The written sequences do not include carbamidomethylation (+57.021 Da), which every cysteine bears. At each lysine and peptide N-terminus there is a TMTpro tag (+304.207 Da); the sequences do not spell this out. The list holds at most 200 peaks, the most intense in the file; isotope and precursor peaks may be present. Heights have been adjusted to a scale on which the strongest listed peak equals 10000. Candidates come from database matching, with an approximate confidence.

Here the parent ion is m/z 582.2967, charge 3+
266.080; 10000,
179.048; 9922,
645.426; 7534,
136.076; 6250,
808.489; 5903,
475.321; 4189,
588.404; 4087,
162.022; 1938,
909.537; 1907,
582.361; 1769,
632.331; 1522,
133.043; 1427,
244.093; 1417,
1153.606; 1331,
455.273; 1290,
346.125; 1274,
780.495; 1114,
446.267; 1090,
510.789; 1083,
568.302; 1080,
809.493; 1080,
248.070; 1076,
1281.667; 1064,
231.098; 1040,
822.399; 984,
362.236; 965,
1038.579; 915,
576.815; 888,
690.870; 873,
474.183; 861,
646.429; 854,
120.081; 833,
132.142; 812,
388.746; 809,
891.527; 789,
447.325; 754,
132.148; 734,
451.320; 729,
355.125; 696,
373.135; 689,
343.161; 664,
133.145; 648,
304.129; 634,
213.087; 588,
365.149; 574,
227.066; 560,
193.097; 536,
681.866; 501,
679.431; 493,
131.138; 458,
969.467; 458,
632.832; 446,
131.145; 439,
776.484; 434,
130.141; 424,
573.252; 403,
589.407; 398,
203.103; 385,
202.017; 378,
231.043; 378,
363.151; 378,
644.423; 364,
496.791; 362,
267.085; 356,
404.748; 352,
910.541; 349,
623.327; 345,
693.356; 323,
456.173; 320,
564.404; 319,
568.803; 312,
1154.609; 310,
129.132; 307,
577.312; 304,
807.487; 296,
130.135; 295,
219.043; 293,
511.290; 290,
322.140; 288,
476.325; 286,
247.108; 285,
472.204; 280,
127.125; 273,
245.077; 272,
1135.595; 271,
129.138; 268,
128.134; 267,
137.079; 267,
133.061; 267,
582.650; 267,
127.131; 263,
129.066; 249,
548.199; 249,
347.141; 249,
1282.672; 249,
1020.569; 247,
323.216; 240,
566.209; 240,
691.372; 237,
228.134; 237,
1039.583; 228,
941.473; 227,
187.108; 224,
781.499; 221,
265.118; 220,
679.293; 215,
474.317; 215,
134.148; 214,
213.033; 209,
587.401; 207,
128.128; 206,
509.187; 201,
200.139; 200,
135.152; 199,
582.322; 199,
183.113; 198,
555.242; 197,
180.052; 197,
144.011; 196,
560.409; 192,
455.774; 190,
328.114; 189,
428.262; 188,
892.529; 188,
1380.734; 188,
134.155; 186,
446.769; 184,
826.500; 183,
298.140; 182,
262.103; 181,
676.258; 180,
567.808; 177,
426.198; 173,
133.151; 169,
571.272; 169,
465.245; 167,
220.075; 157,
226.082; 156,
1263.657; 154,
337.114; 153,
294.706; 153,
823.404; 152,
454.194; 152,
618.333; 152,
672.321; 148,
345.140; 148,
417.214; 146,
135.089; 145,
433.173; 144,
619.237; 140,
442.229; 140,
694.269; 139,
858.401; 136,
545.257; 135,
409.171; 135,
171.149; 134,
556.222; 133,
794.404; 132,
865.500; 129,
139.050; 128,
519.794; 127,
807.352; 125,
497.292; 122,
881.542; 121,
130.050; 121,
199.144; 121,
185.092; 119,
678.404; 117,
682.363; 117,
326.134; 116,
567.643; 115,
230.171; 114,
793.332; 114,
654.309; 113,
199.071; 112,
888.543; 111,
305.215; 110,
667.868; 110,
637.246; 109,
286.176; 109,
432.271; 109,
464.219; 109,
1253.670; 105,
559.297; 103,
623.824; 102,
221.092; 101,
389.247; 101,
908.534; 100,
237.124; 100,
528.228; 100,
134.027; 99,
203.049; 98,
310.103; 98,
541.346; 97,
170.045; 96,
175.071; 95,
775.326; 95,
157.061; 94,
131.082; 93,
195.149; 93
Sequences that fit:
* GILGYTEDQVVSC (firm)
Precursor mass error: +0.5 ppm
Explained intensity: 71%
Bonds covered: 12 of 12
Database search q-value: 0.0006
Neutral mass: 1743.868 Da
Peptide ends: one end was not made by the enzyme
Residues the ladder does not order: none
Ions assigned: 266.08 [y2], 179.05 [y1], 645.43 [b4], 136.08 [immonium Y], 808.49 [b5], 475.32 [b2], 588.40 [b3], 909.54 [b6], 133.04 [immonium C(cam)], 244.09 [DQ internal], 1153.61 [b8], 346.13 [TED internal], 780.50 [a5], 809.49 [b5 M+1], 248.07 [y2-18], 1281.67 [b9], 231.10 [TE internal], 362.24 [b1], 1038.58 [b7], 474.18 [TEDQ internal], 646.43 [b4 M+1], 132.14 [reporter], 891.53 [b6-18], 447.33 [a2], 132.15 [reporter], 355.13 [EDQ-18 internal], 373.14 [EDQ internal], 343.16 [DQV internal], 133.15 [reporter], 304.13 [GYT-18 internal], 213.09 [TE-18 internal], 365.15 [y3], 227.07 [ED-18 internal], 193.10 [GY-28 internal], 131.14 [reporter], 131.15 [reporter], 130.14 [reporter], 589.41 [b3 M+1], 203.10 [TE-28 internal], 267.09 [y2 M+1], 910.54 [b6 M+1], 1154.61 [b8 M+1], 129.13 [reporter], 130.14 [reporter], 322.14 [GYT internal], 476.33 [b2 M+1], 247.11 [YT-18 internal], 472.20 [EDQV internal], 127.13 [reporter], 245.08 [ED internal], 1135.60 [b8-18], 129.14 [reporter], 128.13 [reporter], 137.08 [immonium Y M+1], 127.13 [reporter], 347.14 [y3-18], 1282.67 [b9 M+1], 1020.57 [b7-18], 228.13 [QV internal], 1039.58 [b7 M+1], 187.11 [VS internal], 781.50 [a5 M+1], 265.12 [YT internal], 134.15 [reporter], 128.13 [reporter], 509.19 [YTED internal], 200.14 [QV-28 internal], 135.15 [reporter], 180.05 [y1 M+1], 560.41 [a3], 328.11 [TED-18 internal], 892.53 [b6-18 M+1], 1380.73 [b10], 134.16 [reporter], 133.15 [reporter], 1263.66 [b9-18], 442.23 [DQVV internal], 171.15 [VV-28 internal], 881.54 [a6], 199.14 [VV internal], 305.22 [cleaved tag], 286.18 [VVS internal], 464.22 [y4], 1253.67 [a9], 221.09 [GY internal], 237.12 [YT-28 internal]

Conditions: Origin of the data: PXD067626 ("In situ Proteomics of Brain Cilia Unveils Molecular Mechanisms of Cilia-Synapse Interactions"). The sample analysed here came from Mus musculus. Sample details: extract: streptavidin-enriched biotinylated proteins; fraction: fraction 4. Proteins were subjected to digestion with trypsin. Peptide fragmentation: HCD.